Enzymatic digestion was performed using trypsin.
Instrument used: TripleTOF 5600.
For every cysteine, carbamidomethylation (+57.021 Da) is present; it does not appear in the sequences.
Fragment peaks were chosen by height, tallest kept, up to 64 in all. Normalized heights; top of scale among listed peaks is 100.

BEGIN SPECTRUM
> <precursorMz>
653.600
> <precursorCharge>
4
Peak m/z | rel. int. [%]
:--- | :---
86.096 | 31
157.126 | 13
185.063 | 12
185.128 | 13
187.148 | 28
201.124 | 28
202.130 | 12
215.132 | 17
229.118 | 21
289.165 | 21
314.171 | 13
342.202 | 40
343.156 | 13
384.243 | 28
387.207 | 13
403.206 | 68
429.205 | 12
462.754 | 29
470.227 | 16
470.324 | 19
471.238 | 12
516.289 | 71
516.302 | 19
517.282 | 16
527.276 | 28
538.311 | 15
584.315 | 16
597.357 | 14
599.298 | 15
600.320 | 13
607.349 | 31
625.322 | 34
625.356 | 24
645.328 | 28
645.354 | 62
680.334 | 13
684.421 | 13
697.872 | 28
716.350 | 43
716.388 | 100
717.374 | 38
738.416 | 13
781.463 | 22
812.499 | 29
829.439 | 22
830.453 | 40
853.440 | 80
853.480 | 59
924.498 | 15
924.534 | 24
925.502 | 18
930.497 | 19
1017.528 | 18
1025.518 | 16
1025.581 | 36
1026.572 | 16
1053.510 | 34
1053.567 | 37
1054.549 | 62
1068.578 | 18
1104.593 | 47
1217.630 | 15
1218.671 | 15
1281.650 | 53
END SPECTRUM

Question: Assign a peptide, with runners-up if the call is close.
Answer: GGLRPGSLDAEIDLLSSTLAELNGGR (99%)

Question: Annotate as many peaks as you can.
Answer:
- y3, 289.165
- y4, 403.206
- y5, 516.289
- y6, 645.328
- y8, 829.439
- y9, 930.497
- y10, 1017.528
- y12, 1217.630
- b4, 384.243
- b6, 538.311
- b8, 738.416
- b9, 853.440
- b10, 924.498
- b10++, 462.754
- b11++, 527.276
- b13, 1281.650
- b14++, 697.872
- y12-H2O++, 600.320
- int AEI, 314.171
- int IDL, 342.202
- int PGSLD, 470.227
- L/I immonium, 86.096

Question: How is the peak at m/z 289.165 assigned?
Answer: The signal at m/z 289.165 corresponds to y3, namely the last 3 residues (GGR), charge 1+.

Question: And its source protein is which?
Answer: Thyroid receptor-interacting protein 6 (TRIP6, Q15654), residues 86 to 111.